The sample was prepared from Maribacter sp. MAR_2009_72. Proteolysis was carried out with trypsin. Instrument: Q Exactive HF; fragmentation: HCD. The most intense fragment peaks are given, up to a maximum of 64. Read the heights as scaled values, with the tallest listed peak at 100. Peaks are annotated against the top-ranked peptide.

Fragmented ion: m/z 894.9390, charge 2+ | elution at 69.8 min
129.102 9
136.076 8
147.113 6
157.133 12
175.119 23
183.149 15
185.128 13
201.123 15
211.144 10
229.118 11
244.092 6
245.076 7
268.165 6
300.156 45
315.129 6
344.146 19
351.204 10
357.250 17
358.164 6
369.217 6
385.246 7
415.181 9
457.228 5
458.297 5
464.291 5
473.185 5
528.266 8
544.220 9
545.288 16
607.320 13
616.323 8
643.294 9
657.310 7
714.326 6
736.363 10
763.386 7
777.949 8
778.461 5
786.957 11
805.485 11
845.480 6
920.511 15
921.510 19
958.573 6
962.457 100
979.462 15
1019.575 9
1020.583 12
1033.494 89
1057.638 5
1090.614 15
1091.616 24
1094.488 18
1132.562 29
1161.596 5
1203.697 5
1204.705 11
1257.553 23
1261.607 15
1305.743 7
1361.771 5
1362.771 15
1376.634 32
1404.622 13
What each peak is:
ion	m/z
a2+	157.13
y1+	175.12
b2+	185.13
int(LD-CO)	201.12
int(LD)	229.12
int(DE)	245.08
int(VAP)	268.17
b3+	300.16
int(DID)	344.15
int(DEVA)	415.18
int(LDID)	457.23
int(DIDE)	473.19
b5+	528.27
y5+	607.32
b6+	657.31
y6+	736.36
y8+	962.46
y9+	1033.49
y10+	1132.56
y11+	1261.61
y12+	1376.63
Leading candidate: ALDIDEVAPEEGLFDR
Probability: 0.99
Not ruled out: nothing close
Chemical formula: C78H121N19O29 | Matched intensity: 52% | Backbone bonds with an ion: 10 of 15 | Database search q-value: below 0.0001 | Source protein: M28 family peptidase (V1I91_11975, A0ABU7IV13) | Neutral mass: 1787.863 Da
Probably mixed in: SGAPLGTIAVDSIFTPIK, charge 2, m/z 894.00; its peaks: y1+ 147.11, y3+ 357.25, y4+ 458.30, y7+ 805.49, y8+ 920.51, y9+ 1019.58, y10+ 1090.61, y11+ 1203.70, y13+ 1361.77